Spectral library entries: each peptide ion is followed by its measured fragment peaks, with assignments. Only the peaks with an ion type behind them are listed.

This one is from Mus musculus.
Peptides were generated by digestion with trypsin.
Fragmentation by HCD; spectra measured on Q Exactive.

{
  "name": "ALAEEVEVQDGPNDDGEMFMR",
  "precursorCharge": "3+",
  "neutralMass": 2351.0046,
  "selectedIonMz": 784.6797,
  "mass_to_charge": [770.334, 175.119, 584.270, 606.250, 1000.383, 185.129, 330.130, 453.230, 742.368, 1211.485, 613.319, 1383.545, 306.161, 256.167],
  "int": [100, 94, 79, 69, 69, 69, 67, 57, 52, 49, 45, 41, 40, 36],
  "assignment": ["y6", "y1", "y4", "y10²⁺", "y8", "b2", "internal AEE", "y3", "b7", "y10", "b6", "y12", "y2", "b3"]
}
Est. probability: 99%

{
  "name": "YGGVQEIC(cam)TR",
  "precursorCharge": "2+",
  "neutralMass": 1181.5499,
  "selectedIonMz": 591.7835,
  "mass_to_charge": [136.076, 86.097, 129.102, 806.384, 278.114, 678.325, 175.119, 133.043, 221.091, 549.280, 436.195, 1019.489, 84.045, 101.071, 789.355, 102.055, 157.097],
  "int": [100, 84, 76, 65, 52, 46, 34, 30, 24, 23, 20, 19, 17, 16, 14, 13, 12],
  "assignment": ["imm Y", "imm L/I", "internal GV-CO", "y6", "b3", "y5", "y1", "imm C(cam)", "b2", "y4", "y3", "y9", "imm E-H2O", "imm Q", "y6-NH3", "imm E", "internal GV"]
}
Est. probability: 99%

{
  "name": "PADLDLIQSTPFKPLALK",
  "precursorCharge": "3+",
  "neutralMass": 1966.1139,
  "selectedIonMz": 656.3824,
  "mass_to_charge": [913.588, 625.320, 284.125, 541.372, 512.235, 211.144, 141.103, 183.150, 169.097, 1101.672, 147.113, 457.297, 738.403, 494.227, 344.146, 373.223, 242.151, 397.209, 654.398, 935.532, 900.521, 1229.721, 201.124, 282.181, 669.461, 457.230, 229.118, 260.197, 900.017, 1212.712, 785.960, 342.203, 597.329],
  "int": [100, 73, 65, 58, 55, 47, 44, 40, 36, 31, 30, 29, 26, 22, 22, 21, 19, 19, 19, 19, 19, 18, 18, 17, 17, 16, 16, 16, 15, 15, 15, 14, 13],
  "assignment": ["y8", "b6", "b3", "y5", "b5", "internal PL", "a2", "internal PL-CO", "b2", "y10", "y1", "y8²⁺", "b7", "b5-H2O", "internal DLD", "internal PFK", "internal IQ", "b4", "internal PFKPLA", "y17²⁺", "y16²⁺ iso1", "y11", "internal DL-CO", "internal PLA", "y6", "internal DLDL", "internal DL", "y2", "y16²⁺", "y11-NH3", "y14²⁺", "internal LDL", "a6"]
}
Est. probability: 99%

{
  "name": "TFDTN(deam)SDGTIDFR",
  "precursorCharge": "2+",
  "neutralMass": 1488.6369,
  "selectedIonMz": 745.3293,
  "mass_to_charge": [221.129, 1241.538, 322.188, 175.120, 249.124, 120.081, 1126.507, 823.403, 910.427, 708.373, 1025.454, 217.082, 158.092],
  "int": [100, 32, 30, 28, 25, 22, 16, 16, 16, 16, 10, 10, 10],
  "assignment": ["a2", "y11", "y2", "y1", "b2", "imm F", "y10", "y7", "y8", "y6", "y9", "internal DT", "y1-NH3"]
}
Est. probability: 99%